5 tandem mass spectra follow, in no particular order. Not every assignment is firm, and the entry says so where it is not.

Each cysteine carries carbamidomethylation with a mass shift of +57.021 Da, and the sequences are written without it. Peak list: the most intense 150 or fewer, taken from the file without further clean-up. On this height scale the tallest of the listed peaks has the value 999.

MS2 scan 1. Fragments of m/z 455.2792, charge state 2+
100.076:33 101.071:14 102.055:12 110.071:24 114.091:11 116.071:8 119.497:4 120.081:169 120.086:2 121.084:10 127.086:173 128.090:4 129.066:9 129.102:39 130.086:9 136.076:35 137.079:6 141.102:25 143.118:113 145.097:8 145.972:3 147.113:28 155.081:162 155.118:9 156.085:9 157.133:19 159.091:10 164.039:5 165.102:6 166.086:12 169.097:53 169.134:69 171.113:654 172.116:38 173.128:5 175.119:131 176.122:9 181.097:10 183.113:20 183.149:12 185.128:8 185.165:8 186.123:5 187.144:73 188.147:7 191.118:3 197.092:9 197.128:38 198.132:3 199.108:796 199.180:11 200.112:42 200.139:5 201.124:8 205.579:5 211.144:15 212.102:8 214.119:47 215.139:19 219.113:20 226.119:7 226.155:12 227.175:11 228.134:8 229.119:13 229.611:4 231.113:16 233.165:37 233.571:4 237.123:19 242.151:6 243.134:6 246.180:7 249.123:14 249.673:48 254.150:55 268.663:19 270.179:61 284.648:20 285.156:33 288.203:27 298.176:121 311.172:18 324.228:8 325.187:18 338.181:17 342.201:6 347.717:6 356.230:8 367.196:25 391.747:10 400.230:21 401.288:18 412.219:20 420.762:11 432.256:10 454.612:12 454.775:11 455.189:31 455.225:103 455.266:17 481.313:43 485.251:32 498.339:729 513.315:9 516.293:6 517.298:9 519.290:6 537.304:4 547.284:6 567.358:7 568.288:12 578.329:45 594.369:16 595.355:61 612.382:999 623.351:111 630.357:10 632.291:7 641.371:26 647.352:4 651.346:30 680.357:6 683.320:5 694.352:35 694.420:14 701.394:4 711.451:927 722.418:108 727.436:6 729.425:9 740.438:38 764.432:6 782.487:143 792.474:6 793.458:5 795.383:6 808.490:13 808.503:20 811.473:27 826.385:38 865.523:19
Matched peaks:
175.119	y1 +R
288.203	y2 +L
401.288	y3 +L
498.339	y4 +P
249.673	y4++
612.382	y5 +N
711.451	y6 +V
356.230	y6++
782.487	y7 +A
391.747	y7++
199.108	b2 +[Delta:H(2)C(2)]-TA
298.176	b3 +V
412.219	b4 +N
481.313	y4-NH3
595.355	y5-NH3
694.420	y6-NH3
347.717	y6-NH3++
181.097	b2-H2O
100.076	a1
171.113	a2
270.179	a3
183.149	internal-PL-CO
186.123	internal-VN-CO
199.180	internal-LL-CO
211.144	internal-PL
212.102	internal-NP
214.119	internal-VN
227.175	internal-LL
285.156	internal-AVN
311.172	internal-VNP
324.228	internal-PLL
325.187	internal-NPL
172.116	a2 13C
176.122	y1 13C
200.112	b2 13C
Sequence: [Delta:H(2)C(2)]-TAVNPLLR (80%); or another sequence or form (20%)
Neutral mass: 908.544 Da

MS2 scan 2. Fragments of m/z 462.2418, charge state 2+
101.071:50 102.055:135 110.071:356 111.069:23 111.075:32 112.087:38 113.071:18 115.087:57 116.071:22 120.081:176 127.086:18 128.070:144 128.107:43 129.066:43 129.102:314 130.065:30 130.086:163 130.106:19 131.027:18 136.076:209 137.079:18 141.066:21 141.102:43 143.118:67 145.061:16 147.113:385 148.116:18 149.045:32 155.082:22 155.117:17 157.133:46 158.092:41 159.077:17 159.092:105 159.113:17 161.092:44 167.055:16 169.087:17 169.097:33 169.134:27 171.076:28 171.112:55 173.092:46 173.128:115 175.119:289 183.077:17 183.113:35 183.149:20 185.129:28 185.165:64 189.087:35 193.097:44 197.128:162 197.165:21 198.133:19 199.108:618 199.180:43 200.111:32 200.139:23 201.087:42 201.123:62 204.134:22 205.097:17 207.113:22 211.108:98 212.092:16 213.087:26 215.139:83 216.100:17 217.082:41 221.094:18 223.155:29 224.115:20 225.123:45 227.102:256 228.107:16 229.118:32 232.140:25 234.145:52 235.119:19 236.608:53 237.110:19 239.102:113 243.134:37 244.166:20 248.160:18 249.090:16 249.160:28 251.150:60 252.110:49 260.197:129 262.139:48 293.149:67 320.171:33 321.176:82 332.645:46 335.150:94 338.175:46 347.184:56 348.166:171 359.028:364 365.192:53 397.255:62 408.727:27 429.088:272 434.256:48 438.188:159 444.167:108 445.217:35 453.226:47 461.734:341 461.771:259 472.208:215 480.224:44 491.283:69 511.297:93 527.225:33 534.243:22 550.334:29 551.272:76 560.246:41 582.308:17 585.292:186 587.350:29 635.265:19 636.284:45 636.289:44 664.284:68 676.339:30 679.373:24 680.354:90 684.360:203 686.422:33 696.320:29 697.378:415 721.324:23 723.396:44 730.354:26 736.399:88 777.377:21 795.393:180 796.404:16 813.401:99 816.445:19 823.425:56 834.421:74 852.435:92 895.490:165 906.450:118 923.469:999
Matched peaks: no ion series assigned
Sequence: no peptide assigned
Neutral mass: 922.469 Da

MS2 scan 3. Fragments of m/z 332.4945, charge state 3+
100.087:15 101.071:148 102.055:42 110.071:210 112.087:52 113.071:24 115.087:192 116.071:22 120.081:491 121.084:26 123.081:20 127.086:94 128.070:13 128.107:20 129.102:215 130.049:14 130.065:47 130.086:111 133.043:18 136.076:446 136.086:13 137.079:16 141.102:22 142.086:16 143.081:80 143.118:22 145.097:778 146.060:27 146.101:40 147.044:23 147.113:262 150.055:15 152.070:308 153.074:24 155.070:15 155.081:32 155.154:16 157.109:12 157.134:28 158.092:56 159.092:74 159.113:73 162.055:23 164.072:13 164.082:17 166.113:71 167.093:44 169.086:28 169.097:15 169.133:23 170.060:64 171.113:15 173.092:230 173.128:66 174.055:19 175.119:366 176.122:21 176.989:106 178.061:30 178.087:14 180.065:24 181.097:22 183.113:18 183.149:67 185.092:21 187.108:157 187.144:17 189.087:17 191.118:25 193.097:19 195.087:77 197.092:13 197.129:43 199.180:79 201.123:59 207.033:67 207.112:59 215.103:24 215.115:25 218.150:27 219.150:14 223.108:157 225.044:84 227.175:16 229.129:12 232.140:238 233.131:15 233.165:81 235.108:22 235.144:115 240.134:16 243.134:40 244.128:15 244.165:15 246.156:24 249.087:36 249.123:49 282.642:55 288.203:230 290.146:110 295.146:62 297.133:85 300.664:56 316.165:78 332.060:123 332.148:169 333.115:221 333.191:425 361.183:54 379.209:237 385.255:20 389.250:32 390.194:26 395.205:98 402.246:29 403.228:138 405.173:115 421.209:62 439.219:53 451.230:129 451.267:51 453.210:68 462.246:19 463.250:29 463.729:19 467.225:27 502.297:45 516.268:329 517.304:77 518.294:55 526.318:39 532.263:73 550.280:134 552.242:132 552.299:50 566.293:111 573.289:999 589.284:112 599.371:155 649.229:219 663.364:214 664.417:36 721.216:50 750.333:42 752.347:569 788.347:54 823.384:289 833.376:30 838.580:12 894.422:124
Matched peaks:
175.119	y1 +R
232.140	y2 +G
379.209	y3 +F
532.263	y4 +H[Oxidation]
589.284	y5 +G
295.146	y5++
752.347	y6 +Y
823.384	y7 +A
894.422	y8 +A
173.092	b2 +TA
244.128	b3 +A
157.109	y1-H2O
158.092	y1-NH3
215.115	y2-NH3
155.081	b2-H2O
145.097	a2
110.071	imm. H
112.087	imm. R-NH3
120.081	imm. F
136.076	imm. Y
121.084	imm. F 13C
137.079	imm. Y 13C
146.101	a2 13C
176.122	y1 13C
Sequence: TAAYGH[Oxidation]FGR (70%); or another sequence or form (30%)
Neutral mass: 994.462 Da

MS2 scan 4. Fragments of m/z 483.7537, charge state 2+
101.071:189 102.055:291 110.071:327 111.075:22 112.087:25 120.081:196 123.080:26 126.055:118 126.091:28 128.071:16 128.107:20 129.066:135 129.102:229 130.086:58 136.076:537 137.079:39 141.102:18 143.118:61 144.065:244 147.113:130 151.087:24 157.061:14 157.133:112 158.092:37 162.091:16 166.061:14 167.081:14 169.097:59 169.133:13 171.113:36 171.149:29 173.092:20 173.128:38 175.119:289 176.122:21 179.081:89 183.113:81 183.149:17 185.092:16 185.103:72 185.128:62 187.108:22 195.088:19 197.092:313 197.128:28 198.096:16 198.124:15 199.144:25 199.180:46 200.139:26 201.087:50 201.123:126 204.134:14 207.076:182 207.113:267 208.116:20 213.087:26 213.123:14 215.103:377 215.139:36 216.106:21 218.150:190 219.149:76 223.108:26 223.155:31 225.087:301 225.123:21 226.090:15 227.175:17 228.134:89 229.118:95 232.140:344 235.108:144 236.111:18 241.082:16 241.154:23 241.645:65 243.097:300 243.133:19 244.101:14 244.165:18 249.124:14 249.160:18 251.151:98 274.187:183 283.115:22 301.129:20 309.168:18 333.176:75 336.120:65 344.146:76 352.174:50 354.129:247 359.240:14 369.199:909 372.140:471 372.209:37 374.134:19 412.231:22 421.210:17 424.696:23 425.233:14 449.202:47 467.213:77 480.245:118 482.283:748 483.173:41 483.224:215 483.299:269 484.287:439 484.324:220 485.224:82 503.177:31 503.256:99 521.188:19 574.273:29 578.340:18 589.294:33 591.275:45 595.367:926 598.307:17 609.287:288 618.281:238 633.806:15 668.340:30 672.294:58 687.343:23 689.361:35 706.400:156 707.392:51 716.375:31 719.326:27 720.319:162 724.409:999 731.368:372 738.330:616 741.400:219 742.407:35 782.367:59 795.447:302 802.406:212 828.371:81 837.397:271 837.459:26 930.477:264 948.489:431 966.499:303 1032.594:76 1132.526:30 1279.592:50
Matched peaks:
175.119	y1 +R
232.140	y2 +G
369.199	y3 +H
241.645	y4++ +I
595.367	y5 +L
724.409	y6 +E
795.447	y7 +A
243.097	b2 +[Acetyl]-EA
372.140	b3 +E
598.307	b5 +LI
158.092	y1-NH3
352.174	y3-NH3
578.340	y5-NH3
706.400	y6-H2O
225.087	b2-H2O
354.129	b3-H2O
467.213	b4-H2O
144.065	a1
215.103	a2
344.146	a3
966.499	p
173.092	internal-AE-CO
195.088	internal-HG
199.180	internal-LI-CO
201.087	internal-AE
215.139	internal-EL-CO
223.155	internal-IH-CO
225.123	internal-EL-H2O
227.175	internal-LI
243.133	internal-EL
251.151	internal-IH
102.055	imm. E
110.071	imm. H
112.087	imm. R-NH3
111.075	imm. H 13C
176.122	y1 13C
216.106	a2 13C
226.090	b2-H2O 13C
244.101	b2 13C
Sequence: [Acetyl]-EAELIHGR (80%); or another sequence or form (20%)
Neutral mass: 965.493 Da

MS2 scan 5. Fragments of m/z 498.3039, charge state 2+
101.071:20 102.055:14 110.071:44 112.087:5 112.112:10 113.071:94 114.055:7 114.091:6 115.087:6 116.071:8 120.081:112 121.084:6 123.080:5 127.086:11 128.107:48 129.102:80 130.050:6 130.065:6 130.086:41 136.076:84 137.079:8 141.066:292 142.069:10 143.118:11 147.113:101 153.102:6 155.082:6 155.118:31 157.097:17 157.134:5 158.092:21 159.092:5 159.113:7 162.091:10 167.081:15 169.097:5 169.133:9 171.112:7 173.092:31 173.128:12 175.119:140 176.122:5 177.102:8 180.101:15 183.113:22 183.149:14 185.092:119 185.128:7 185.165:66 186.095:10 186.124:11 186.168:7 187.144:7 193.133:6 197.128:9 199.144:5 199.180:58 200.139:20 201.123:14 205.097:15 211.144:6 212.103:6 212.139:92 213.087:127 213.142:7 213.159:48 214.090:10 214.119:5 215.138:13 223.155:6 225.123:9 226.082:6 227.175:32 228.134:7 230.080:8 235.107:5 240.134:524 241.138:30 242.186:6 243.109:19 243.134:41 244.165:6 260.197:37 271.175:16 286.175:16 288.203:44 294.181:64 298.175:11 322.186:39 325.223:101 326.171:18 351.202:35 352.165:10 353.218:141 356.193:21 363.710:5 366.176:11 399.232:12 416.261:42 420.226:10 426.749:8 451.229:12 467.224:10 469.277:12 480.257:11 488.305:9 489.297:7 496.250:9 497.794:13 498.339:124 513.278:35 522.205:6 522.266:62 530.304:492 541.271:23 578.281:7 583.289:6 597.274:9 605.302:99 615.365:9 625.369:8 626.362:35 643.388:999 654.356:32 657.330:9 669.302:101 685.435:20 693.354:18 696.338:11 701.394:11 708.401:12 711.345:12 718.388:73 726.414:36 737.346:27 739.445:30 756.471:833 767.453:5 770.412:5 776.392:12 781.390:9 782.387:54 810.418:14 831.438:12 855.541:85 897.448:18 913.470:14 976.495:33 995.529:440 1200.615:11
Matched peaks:
175.119	y1 +R
288.203	y2 +I
416.261	y3 +Q
530.304	y4 +N
643.388	y5 +I
756.471	y6 +I
855.541	y7 +V
141.066	b2 +[Delta:H(2)C(2)]-GG
240.134	b3 +V
353.218	b4 +I
708.401	b7 +INQ
158.092	y1-NH3
271.175	y2-NH3
399.232	y3-NH3
513.278	y4-NH3
626.362	y5-NH3
739.445	y6-NH3
113.071	a2
212.139	a3
325.223	a4
489.297	p-H2O++
129.102	internal-GV-CO
157.097	internal-GV
185.165	internal-VI-CO
199.180	internal-II-CO
200.139	internal-IN-CO
213.159	internal-VI
227.175	internal-II
228.134	internal-IN
243.109	internal-NQ
356.193	internal-INQ
469.277	internal-IINQ
101.071	imm. Q
112.087	imm. R-NH3
142.069	b2 13C
176.122	y1 13C
186.168	internal-VI-CO 13C
213.142	a3 13C
241.138	b3 13C
Sequence: [Delta:H(2)C(2)]-GGVIINQIR (85%); or another sequence or form (15%)
Precursor error: +0.9 ppm; Intensity explained: 61%; Neutral mass: 994.593 Da

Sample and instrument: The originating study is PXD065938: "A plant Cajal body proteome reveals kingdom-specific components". Sample source (organism): Nicotiana benthamiana. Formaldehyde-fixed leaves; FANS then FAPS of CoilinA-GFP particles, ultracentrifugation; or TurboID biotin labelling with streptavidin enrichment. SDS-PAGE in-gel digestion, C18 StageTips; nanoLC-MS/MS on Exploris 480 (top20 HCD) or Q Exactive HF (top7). The peptides come from proteins digested with trypsin. Fragment peaks have been charge-reduced to 1+ wherever their charge could be determined.